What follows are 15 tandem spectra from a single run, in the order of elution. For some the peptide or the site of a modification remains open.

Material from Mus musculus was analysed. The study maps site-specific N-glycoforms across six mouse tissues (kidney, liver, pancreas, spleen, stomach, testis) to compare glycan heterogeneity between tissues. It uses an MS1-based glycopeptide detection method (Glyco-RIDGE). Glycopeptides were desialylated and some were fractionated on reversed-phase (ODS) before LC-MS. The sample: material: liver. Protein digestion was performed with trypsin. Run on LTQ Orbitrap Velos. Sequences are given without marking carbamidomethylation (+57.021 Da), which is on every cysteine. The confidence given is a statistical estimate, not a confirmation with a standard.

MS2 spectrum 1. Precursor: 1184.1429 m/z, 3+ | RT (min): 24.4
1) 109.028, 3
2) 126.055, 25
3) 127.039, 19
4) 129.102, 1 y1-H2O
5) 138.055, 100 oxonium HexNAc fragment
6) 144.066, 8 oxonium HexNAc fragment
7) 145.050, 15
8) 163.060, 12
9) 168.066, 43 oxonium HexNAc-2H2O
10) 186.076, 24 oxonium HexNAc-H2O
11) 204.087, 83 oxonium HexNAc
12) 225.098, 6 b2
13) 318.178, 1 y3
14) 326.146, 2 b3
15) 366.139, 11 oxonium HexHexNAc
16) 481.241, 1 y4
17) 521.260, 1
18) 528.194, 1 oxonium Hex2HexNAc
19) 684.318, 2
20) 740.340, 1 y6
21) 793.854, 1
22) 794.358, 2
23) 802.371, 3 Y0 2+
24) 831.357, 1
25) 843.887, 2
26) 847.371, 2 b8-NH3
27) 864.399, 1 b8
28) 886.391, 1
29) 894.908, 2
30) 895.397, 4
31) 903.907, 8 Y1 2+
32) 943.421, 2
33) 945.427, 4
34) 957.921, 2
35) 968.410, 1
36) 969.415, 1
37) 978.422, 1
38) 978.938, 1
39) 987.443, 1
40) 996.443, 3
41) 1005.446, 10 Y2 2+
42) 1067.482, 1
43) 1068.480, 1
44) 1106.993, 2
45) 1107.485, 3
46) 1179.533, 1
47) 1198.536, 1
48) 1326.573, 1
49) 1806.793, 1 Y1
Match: SHTN[+1946.6873]TSHVMQYGNK
Posterior probability: 90%
Lower-ranked matches: nothing close
Intensity explained: 72%

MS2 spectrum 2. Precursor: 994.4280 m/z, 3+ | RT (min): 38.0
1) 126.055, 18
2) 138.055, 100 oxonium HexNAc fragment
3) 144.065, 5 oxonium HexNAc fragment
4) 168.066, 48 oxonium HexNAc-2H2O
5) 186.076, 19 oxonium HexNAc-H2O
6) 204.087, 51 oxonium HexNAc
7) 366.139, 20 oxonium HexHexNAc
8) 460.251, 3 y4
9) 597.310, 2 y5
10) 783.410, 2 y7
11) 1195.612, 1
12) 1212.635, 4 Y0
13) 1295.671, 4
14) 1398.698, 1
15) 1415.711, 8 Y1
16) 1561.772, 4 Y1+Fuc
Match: N[+1768.6395]TTISVHPSTR
Posterior probability: 90%
Lower-ranked matches: nothing close
Intensity explained: 91%

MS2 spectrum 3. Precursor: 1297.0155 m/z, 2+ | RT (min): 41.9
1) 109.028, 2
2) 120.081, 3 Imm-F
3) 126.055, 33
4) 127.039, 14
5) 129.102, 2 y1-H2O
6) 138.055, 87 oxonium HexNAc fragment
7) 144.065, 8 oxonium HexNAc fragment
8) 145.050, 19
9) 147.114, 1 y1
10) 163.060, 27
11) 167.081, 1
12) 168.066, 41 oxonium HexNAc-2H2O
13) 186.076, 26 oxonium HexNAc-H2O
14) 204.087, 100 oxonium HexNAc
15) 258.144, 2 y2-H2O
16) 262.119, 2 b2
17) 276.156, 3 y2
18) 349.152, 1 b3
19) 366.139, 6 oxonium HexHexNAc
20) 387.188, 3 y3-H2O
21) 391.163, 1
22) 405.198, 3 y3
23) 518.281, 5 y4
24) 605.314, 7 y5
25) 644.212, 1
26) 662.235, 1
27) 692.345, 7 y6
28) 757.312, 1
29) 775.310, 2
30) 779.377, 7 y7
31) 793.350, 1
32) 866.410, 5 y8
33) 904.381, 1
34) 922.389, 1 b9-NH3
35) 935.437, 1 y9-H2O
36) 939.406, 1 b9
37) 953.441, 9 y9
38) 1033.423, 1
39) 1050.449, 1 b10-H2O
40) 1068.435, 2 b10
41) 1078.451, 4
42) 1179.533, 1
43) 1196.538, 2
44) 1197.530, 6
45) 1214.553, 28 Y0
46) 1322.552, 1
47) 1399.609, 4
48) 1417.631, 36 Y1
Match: FN[+1378.4757]SSSSSLEEK
Posterior probability: 90%
Lower-ranked matches: nothing close
Intensity explained: 76%

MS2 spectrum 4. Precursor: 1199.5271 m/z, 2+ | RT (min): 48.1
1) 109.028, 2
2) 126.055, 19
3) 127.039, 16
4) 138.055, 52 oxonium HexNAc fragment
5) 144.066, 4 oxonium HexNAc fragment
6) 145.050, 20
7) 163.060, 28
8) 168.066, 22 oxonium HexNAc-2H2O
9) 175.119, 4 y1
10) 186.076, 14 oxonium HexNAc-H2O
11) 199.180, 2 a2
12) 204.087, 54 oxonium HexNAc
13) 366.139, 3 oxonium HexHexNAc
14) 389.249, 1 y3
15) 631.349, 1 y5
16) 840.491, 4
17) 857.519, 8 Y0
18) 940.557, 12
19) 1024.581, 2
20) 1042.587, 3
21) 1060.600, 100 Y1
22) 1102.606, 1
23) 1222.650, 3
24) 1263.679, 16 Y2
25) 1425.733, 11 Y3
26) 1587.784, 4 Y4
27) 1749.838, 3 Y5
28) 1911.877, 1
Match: LLN[+1540.5285]QTLR
Posterior probability: 90%
Lower-ranked matches: nothing close
Intensity explained: 73%

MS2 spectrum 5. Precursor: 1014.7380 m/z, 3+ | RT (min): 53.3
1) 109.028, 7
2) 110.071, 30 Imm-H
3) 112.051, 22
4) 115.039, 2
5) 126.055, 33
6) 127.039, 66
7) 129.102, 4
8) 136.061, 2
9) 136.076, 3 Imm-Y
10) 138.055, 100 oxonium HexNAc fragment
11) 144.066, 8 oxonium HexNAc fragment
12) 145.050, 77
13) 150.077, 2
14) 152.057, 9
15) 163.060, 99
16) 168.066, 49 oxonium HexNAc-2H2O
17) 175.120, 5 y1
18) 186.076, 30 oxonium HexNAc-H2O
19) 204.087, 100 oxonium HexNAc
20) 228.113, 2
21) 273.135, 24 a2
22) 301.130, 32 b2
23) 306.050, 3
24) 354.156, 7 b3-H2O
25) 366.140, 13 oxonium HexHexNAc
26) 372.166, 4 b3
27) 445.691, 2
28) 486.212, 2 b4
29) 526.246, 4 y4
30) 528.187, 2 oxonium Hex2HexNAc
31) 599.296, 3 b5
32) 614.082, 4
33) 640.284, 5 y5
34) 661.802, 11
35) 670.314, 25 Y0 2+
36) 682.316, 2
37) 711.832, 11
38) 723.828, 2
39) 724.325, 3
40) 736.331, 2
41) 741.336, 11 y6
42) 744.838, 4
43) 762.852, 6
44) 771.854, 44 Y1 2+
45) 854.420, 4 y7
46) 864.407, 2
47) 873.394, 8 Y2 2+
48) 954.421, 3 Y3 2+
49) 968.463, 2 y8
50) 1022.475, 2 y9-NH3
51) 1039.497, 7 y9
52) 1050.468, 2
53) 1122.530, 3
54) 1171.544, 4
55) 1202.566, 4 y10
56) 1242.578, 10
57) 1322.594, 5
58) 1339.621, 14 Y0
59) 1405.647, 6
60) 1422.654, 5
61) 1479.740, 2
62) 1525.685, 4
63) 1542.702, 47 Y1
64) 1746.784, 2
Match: HYAN[+1702.5813]ITNGMYR
Posterior probability: 90%
Lower-ranked matches: nothing close
Intensity explained: 58%

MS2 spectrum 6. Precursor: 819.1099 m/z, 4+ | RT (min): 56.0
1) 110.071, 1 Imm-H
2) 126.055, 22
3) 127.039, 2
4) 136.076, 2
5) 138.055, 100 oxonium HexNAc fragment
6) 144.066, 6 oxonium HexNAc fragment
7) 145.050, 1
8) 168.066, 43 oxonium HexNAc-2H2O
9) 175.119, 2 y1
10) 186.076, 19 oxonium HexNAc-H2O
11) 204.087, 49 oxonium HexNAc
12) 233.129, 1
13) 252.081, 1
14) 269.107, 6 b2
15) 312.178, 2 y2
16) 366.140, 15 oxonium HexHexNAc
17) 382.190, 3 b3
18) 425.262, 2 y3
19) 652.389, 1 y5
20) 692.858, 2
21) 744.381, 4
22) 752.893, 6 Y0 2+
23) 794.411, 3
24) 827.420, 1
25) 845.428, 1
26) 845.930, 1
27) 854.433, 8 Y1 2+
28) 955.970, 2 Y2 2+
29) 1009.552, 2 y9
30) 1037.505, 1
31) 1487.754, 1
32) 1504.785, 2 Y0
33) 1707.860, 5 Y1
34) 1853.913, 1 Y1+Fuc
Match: MHLN[+1768.6395]GSNVQVLHR
Posterior probability: 90%
Lower-ranked matches: nothing close
Intensity explained: 86%

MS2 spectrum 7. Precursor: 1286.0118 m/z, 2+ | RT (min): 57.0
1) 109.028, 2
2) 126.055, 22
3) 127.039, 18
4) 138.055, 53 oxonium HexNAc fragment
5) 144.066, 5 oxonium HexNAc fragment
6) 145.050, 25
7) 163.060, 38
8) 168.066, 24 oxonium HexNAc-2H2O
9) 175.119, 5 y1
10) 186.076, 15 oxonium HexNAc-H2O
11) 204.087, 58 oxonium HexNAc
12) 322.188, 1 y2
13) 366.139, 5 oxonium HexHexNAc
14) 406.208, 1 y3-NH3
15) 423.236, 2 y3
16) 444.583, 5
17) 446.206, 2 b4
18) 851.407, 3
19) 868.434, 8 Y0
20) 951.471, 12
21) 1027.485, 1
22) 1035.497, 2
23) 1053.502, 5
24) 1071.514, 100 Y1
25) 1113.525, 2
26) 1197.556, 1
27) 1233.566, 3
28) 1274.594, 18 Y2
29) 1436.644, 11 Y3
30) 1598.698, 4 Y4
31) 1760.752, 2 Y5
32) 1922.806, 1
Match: MSN[+1702.5813]ITFR
Posterior probability: 90%
Lower-ranked matches: nothing close
Intensity explained: 69%

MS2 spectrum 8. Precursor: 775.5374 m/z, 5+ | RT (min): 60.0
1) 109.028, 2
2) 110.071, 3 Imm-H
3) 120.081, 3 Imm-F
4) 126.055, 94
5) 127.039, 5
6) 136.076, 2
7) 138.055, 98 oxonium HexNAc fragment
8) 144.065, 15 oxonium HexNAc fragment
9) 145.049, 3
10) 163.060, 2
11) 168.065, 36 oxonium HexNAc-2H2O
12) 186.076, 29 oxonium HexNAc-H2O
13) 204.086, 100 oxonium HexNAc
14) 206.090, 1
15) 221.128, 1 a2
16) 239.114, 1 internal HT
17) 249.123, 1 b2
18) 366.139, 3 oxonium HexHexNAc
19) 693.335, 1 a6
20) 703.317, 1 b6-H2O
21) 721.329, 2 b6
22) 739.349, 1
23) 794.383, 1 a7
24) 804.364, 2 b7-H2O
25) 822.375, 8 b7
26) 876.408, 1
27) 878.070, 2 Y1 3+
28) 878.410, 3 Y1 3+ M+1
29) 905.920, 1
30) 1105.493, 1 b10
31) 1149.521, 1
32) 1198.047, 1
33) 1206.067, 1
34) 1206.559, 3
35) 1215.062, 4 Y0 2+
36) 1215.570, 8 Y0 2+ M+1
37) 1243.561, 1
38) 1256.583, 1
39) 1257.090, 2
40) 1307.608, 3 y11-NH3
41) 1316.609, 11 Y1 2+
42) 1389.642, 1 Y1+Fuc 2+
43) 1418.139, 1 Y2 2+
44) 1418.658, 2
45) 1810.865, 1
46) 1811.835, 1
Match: FTFTSHTPGEHQICLHSN[+1444.5339]STK
Posterior probability: 90%
Lower-ranked matches: nothing close
Intensity explained: 73%

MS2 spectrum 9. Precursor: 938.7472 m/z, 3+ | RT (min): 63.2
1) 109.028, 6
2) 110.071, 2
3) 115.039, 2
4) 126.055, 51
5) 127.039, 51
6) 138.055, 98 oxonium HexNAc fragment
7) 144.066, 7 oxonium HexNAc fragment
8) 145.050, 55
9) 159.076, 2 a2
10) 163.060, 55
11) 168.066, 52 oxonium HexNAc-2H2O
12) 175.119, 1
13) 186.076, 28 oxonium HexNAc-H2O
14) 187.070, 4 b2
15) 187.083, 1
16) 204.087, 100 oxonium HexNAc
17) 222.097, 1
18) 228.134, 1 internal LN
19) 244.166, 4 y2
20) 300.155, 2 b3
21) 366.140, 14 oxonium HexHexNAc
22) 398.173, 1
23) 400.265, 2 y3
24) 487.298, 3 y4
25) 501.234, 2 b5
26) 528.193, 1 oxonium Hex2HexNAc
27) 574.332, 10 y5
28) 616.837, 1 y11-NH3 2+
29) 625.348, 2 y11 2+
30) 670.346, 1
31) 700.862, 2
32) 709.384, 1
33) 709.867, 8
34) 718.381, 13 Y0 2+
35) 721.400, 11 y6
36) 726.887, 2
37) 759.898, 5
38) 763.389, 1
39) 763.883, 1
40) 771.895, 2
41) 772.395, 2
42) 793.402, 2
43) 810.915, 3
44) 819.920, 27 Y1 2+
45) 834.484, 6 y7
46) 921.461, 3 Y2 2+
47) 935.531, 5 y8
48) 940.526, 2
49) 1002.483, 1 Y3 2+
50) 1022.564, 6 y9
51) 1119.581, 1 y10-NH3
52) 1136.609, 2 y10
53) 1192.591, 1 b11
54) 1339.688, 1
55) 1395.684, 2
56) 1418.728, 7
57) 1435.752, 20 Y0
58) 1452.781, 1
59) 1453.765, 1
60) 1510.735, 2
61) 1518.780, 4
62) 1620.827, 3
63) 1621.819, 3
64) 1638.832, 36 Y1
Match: GELN[+1378.4757]STLFSSRPK
Posterior probability: 90%
Lower-ranked matches: nothing close
Intensity explained: 62%

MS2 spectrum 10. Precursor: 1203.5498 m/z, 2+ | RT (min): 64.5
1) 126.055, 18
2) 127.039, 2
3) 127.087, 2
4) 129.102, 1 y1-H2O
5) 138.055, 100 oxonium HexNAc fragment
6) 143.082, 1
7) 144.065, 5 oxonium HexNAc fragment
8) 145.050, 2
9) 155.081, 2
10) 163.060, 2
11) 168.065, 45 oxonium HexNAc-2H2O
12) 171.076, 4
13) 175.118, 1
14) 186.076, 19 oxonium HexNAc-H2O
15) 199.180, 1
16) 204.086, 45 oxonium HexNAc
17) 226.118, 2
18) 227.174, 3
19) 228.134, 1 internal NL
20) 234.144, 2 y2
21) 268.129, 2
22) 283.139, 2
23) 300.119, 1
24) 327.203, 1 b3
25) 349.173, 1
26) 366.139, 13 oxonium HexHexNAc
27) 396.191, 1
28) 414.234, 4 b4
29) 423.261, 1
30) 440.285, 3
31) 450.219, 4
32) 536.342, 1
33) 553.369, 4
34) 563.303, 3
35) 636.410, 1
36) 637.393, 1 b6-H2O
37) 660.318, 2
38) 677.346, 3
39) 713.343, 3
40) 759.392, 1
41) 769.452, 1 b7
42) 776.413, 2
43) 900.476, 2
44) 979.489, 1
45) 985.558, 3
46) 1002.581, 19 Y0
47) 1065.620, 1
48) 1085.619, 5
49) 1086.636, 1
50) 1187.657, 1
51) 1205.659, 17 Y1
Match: VNLSKINSK, glycosylated (about 1403 Da of glycan, composition uncertain)
Posterior probability: 90%
Lower-ranked matches: nothing close

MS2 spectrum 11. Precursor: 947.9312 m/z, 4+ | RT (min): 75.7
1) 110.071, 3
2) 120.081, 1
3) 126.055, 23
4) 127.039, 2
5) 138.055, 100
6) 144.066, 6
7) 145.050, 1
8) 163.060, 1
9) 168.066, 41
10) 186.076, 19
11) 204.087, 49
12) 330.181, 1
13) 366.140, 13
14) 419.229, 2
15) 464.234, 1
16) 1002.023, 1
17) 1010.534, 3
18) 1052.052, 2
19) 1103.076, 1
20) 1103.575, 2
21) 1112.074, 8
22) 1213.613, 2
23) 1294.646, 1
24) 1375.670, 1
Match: unknown

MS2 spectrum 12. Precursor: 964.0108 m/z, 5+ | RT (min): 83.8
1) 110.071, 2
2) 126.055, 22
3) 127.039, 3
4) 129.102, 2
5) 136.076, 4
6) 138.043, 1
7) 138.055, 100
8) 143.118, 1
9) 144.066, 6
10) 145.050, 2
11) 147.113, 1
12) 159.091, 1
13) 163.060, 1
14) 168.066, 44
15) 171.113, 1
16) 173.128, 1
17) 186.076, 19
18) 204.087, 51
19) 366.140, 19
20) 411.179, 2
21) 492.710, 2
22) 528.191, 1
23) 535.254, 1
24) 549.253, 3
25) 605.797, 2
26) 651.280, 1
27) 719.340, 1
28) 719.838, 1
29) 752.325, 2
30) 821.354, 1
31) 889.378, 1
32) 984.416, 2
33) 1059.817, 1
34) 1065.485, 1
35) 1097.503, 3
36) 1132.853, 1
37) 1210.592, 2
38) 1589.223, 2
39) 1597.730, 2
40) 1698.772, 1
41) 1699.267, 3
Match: not identified

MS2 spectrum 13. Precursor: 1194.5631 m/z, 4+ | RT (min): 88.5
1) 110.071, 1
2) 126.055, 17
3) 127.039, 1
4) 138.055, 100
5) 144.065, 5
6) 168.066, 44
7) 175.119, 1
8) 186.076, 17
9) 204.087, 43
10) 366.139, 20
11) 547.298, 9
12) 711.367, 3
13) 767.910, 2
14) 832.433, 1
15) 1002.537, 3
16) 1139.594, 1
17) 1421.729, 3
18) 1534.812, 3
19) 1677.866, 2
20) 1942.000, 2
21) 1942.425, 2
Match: unassigned

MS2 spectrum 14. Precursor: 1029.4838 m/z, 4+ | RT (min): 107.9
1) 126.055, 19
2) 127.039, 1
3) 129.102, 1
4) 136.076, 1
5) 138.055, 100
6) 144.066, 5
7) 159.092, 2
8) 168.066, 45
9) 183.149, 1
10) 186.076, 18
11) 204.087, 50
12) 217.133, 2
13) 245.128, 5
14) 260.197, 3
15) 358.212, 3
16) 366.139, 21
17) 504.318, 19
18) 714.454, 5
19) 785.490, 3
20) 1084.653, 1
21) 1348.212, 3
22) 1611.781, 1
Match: unidentified

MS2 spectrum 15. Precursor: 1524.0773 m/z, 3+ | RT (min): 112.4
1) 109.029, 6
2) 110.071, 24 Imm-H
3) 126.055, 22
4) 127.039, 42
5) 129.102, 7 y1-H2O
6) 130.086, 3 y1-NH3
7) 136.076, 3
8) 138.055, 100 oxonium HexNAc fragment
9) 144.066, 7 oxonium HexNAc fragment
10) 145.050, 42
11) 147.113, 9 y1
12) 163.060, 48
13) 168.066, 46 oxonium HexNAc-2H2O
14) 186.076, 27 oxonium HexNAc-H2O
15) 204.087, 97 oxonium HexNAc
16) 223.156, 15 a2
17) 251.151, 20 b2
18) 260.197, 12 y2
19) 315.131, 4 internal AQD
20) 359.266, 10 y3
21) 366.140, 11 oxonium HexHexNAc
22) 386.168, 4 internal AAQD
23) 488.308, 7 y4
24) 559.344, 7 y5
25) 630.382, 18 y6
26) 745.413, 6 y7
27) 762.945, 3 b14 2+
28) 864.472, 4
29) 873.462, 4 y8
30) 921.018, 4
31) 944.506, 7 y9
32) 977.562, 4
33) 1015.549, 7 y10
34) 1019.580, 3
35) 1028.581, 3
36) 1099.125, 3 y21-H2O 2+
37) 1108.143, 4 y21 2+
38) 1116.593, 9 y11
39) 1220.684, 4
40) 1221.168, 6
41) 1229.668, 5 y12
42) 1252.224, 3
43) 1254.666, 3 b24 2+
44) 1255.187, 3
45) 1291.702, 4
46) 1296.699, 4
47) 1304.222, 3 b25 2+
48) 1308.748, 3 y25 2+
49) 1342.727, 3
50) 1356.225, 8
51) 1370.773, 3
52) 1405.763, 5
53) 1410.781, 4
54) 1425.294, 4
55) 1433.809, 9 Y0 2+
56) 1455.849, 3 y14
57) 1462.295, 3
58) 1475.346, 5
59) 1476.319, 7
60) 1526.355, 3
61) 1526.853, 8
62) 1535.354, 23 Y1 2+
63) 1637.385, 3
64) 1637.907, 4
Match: HLN[+1702.5813]SSLPRPQPAILLLTAAQDAAEVLK picked at isotope +1
Posterior probability: 90%
Lower-ranked matches: nothing close
Intensity explained: 66%